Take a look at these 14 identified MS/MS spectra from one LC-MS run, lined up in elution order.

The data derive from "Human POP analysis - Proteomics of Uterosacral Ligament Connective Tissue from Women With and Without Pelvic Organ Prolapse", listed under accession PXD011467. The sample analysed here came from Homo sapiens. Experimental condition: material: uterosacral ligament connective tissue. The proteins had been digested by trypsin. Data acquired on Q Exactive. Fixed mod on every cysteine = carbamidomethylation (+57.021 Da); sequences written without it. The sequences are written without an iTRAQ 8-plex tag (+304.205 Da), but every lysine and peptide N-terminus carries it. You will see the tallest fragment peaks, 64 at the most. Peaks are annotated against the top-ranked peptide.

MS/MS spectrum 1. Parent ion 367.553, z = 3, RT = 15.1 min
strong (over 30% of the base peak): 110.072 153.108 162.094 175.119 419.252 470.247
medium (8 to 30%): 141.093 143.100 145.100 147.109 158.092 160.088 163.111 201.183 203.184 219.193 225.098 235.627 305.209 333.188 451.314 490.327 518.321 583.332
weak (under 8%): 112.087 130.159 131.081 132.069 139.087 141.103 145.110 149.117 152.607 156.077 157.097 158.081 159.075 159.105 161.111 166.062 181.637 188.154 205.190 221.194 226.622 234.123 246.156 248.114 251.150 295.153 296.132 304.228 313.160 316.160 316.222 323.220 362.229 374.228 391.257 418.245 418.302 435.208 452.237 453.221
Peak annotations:
- 175.119: y1
- 246.156: y2
- 333.188: y3
- 470.247: y4
- 235.627: y4^2+
- 583.332: y5
- 419.252: b1
- 518.321: b2
- 158.092: y1-NH3
- 316.160: y3-NH3
- 452.237: y4-H2O
- 453.221: y4-NH3
- 226.622: y4-H2O^2+
- 391.257: a1
- 490.327: a2
- 131.081: internal SA-CO
- 159.075: internal SA
- 225.098: internal HS
- 251.150: internal LH
- 110.072: imm(H)
- 112.087: imm(R-NH3)
Sequence: NVLHSAR 0.99
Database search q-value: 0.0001
Observed mass: 1099.637 Da
Residues the ladder does not order: none

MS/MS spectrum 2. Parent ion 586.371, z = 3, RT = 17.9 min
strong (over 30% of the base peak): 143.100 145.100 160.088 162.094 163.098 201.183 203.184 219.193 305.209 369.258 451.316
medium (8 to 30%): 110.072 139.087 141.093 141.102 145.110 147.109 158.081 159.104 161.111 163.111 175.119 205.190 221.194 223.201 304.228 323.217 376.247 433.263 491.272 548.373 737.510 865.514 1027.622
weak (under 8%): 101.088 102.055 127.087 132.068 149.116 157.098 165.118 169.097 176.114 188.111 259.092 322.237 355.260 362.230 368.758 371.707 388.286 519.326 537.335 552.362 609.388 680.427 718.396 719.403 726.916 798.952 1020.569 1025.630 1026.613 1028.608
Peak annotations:
- 451.316: y1
- 552.362: y2
- 609.388: y3
- 680.427: y4
- 737.510: b1
- 369.258: b1^2+
- 305.209: whole tag
Sequence: KPATAAGTK 0.90
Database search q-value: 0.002
Observed mass: 1756.091 Da
Residues the ladder does not order: P2-A5

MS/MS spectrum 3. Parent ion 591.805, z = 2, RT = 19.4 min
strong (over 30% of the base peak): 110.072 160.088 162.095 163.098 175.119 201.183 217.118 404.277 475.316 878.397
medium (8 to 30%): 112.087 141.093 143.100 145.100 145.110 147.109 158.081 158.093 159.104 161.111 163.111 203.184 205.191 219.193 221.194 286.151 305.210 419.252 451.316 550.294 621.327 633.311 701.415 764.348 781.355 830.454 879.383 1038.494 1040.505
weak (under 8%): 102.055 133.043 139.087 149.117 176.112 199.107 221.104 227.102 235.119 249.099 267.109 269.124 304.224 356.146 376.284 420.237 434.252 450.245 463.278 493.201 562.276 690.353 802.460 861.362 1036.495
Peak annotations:
- 175.119: y1
- 562.276: y4
- 633.311: y5
- 764.348: y6
- 419.252: b1
- 550.294: b2
- 621.327: b3
- 781.355: b4
- 158.093: y1-NH3
- 286.151: y2-NH3
- 112.087: imm(R-NH3)
- 133.043: imm(C(cam))
- 305.210: whole tag
Sequence: NMACVQR 0.90
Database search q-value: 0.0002
Observed mass: 1181.595 Da
Residues the ladder does not order: V5-Q6

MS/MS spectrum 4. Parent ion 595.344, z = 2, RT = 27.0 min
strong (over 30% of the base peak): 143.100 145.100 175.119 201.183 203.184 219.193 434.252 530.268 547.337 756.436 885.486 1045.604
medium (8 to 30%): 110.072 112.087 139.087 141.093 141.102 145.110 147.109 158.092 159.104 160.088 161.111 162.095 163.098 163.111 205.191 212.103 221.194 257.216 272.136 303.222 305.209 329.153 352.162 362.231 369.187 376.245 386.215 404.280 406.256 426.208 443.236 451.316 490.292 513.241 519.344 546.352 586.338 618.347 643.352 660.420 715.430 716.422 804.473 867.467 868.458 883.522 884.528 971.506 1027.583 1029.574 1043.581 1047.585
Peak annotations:
- 175.119: y1
- 386.215: y3
- 443.236: y4
- 530.268: y5
- 643.352: y6
- 756.436: y7
- 434.252: b1
- 547.337: b2
- 660.420: b3
- 804.473: b5
- 158.092: y1-NH3
- 272.136: y2-NH3
- 369.187: y3-NH3
- 426.208: y4-NH3
- 513.241: y5-NH3
- 883.522: b6-H2O
- 406.256: a1
- 519.344: a2
- 586.338: precursor-H2O^2+
- 112.087: imm(R-NH3)
Sequence: ELLSGPNR 0.99
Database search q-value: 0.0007
Observed mass: 1188.673 Da
Residues the ladder does not order: P6-N7

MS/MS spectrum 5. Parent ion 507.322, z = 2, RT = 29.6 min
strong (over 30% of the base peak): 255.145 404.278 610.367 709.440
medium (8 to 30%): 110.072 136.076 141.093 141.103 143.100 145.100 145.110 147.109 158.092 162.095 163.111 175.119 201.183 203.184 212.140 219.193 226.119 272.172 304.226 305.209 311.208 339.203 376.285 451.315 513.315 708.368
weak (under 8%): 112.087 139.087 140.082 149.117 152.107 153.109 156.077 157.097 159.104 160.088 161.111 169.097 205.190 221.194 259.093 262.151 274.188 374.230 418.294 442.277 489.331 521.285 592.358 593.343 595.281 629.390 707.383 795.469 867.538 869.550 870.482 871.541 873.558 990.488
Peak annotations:
- 175.119: y1
- 272.172: y2
- 442.277: y4
- 513.315: y5
- 610.367: y6
- 404.278: b1
- 629.390: b4
- 158.092: y1-NH3
- 255.145: y2-NH3
- 593.343: y6-NH3
- 376.285: a1
- 226.119: internal PAG
- 339.203: internal PAGL
- 112.087: imm(R-NH3)
Sequence: VPAGLPR 0.99
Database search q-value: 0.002
Observed mass: 1012.629 Da
Residues the ladder does not order: none

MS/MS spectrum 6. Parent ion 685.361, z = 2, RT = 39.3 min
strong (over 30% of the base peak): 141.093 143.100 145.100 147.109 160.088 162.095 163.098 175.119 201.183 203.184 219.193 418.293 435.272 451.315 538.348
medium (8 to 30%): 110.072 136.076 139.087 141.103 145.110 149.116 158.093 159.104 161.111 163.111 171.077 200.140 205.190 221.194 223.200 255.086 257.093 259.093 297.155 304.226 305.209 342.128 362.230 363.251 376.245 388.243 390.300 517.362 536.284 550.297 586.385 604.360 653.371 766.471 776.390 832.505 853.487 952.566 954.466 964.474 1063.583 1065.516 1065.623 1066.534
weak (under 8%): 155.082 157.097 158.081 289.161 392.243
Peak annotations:
- 175.119: y1
- 435.272: y3
- 550.297: y4
- 776.390: y6
- 964.474: y8
- 158.093: y1-NH3
Sequence: TSTPEDFIR 0.90
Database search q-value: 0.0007
Observed mass: 1368.707 Da
Residues the ladder does not order: S2-T3, P4-E5, F7-I8

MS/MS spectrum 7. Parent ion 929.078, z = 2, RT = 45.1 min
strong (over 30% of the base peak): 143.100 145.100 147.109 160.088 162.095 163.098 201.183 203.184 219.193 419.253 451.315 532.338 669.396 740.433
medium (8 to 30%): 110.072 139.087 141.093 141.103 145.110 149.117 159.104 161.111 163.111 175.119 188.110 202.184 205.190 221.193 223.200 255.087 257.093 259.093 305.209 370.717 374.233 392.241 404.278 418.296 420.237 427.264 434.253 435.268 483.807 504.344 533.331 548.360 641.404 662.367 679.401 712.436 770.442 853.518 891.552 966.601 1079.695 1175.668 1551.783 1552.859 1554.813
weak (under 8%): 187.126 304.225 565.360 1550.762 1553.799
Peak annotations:
- 451.315: y1
- 565.360: y2
- 679.401: y3
- 891.552: y5
- 419.253: b1
- 532.338: b2
- 669.396: b3
- 740.433: b4
- 853.518: b5
- 427.264: b5^2+
- 966.601: b6
- 483.807: b6^2+
- 504.344: a2
- 641.404: a3
- 712.436: a4
- 435.268: internal LHAL
- 110.072: imm(H)
- 305.209: whole tag
Sequence: NLHALILVNNK 0.99
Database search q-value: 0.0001
Observed mass: 1856.141 Da
Residues the ladder does not order: L7-V8

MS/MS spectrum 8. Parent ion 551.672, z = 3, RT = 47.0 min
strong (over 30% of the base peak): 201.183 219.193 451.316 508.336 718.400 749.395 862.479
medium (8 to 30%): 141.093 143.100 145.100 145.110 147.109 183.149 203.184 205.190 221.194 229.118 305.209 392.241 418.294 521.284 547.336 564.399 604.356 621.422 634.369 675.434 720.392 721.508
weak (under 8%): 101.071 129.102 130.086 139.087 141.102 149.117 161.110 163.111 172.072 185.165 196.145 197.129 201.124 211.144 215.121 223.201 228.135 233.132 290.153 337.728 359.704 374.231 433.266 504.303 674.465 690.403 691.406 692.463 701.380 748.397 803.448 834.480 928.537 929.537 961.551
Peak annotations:
- 451.316: y1
- 564.399: y2
- 692.463: y3
- 392.241: b1
- 521.284: b2
- 634.369: b3
- 749.395: b4
- 862.479: b5
- 961.551: b6
- 675.434: y3-NH3
- 834.480: a5
- 101.071: imm(Q)
- 305.209: whole tag
Sequence: SEIDLVQIK 0.99
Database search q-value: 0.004
Observed mass: 1651.994 Da
Residues the ladder does not order: none

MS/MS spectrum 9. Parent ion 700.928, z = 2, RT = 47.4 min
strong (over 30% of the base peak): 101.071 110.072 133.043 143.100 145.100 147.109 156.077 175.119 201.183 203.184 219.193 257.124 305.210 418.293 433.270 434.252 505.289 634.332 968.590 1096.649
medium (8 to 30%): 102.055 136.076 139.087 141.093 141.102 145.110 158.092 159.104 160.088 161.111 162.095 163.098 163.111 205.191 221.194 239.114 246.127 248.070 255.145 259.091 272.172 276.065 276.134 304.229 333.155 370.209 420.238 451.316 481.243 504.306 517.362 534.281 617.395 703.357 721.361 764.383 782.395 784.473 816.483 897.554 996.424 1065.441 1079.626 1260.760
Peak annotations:
- 175.119: y1
- 272.172: y2
- 784.473: y7
- 897.554: y8
- 968.590: y9
- 433.270: b1
- 504.306: b2
- 617.395: b3
- 816.483: b5
- 158.092: y1-NH3
- 255.145: y2-NH3
- 101.071: imm(Q)
Sequence: QALAQISLPR 0.90
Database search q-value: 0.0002
Observed mass: 1399.841 Da
Residues the ladder does not order: A4-Q5, I6-L8

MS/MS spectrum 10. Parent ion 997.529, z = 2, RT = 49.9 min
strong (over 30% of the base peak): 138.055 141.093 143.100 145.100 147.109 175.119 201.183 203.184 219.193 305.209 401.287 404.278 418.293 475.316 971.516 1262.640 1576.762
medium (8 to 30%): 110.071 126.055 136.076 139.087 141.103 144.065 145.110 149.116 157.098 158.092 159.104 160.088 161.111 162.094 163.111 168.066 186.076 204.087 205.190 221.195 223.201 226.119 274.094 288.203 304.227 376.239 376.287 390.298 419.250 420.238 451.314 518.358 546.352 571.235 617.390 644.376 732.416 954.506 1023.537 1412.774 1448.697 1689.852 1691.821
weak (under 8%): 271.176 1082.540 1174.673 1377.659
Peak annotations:
- 175.119: y1
- 288.203: y2
- 401.287: y3
- 644.376: y5
- 971.516: y8
- 1262.640: y10
- 1377.659: y11
- 1448.697: y12
- 1576.762: y14
- 418.293: b1
- 475.316: b2
- 546.352: b3
- 617.390: b4
- 732.416: b5
- 1023.537: b7
- 158.092: y1-NH3
- 271.176: y2-NH3
- 954.506: y8-NH3
- 1082.540: y9-NH3
- 1689.852: b13-NH3
- 390.298: a1
- 518.358: a3
- 571.235: internal PTEQD
- 136.076: imm(Y)
Sequence: IGAADYQPTEQDILR 0.99
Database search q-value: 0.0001
Observed mass: 1993.043 Da
Residues the ladder does not order: Y6-Q7, P8-E10, Q11-D12

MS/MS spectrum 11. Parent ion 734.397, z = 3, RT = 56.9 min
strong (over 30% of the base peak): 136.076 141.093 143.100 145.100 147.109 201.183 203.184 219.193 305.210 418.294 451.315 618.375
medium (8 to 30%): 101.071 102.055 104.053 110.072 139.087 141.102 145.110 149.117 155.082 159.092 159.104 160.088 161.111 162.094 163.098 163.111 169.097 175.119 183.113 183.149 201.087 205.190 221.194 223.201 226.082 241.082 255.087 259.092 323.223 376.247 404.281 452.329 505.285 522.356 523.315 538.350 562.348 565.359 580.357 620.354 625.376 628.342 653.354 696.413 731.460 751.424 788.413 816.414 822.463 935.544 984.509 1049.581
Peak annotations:
- 451.315: y1
- 538.350: y2
- 625.376: y3
- 696.413: y4
- 376.247: b1
- 523.315: b2
- 751.424: b4
- 822.463: b5
- 935.544: b6
- 101.071: imm(Q)
- 102.055: imm(E)
- 305.210: whole tag
Sequence: AFLDALQNQAEASSK 0.90
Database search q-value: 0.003
Observed mass: 2200.169 Da
Residues the ladder does not order: L3-D4, Q7-E11

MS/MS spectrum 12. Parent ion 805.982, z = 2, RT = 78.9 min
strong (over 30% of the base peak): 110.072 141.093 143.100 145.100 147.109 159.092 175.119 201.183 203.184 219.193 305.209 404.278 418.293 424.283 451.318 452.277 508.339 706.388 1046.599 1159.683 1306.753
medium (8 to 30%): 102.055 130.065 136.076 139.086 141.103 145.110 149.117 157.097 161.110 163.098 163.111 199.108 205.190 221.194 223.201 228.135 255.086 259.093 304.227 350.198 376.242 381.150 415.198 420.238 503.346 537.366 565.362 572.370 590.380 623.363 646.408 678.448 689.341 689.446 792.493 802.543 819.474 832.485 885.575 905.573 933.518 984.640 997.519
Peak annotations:
- 175.119: y1
- 706.388: y6
- 819.474: y7
- 933.518: y8
- 1046.599: y9
- 1159.683: y10
- 452.277: b1
- 565.362: b2
- 678.448: b3
- 792.493: b4
- 905.573: b5
- 424.283: a1
- 537.366: a2
Sequence: FILNLPTFSVR 0.99
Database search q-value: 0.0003
Observed mass: 1609.949 Da
Residues the ladder does not order: P6-V10

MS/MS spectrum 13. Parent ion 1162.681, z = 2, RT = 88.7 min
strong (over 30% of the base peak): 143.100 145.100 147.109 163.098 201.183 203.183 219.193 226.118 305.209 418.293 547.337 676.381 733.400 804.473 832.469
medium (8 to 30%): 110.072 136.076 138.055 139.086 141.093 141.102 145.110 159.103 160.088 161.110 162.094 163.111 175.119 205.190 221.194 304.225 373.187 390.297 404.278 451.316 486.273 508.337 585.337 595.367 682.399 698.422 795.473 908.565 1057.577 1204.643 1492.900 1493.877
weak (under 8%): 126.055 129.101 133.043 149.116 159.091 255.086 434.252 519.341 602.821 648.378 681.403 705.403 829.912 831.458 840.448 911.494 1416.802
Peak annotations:
- 451.316: y1
- 508.337: y2
- 595.367: y3
- 682.399: y4
- 795.473: y5
- 908.565: y6
- 698.422: y10^2+
- 1492.900: y11
- 418.293: b1
- 547.337: b2
- 676.381: b3
- 733.400: b4
- 832.469: b5
- 1057.577: b7
- 1204.643: b8
- 1416.802: b10
- 390.297: a1
- 519.341: a2
- 648.378: a3
- 705.403: a4
- 804.473: a5
- 226.118: internal PQ
- 373.187: internal PQF
- 585.337: internal PQFLV
- 305.209: whole tag
Sequence: IEEGVPQFLVLISSGK 0.99
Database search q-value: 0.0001
Observed mass: 2323.347 Da
Residues the ladder does not order: L9-V10

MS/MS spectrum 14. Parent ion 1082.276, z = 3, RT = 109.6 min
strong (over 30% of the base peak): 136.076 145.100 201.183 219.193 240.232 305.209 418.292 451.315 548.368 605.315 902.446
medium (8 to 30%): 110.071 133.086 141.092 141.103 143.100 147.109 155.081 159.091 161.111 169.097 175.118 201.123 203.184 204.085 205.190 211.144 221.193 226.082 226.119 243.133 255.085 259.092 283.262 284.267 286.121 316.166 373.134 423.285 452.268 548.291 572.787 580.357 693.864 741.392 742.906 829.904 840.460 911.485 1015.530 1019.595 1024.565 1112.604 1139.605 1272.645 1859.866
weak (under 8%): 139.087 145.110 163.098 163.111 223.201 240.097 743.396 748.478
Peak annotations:
- 451.315: y1
- 548.368: y2
- 748.478: y4
- 1019.595: y7
- 605.315: b3
- 902.446: b6
- 1015.530: b7
- 316.166: internal PAF
- 305.209: whole tag
Sequence: NADPAELEQIVLSPAFILAAESLPK 0.90
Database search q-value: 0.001
Observed mass: 3243.806 Da
Residues the ladder does not order: N1-D3, P4-E6, E8-L18, A19-E21, S22-L23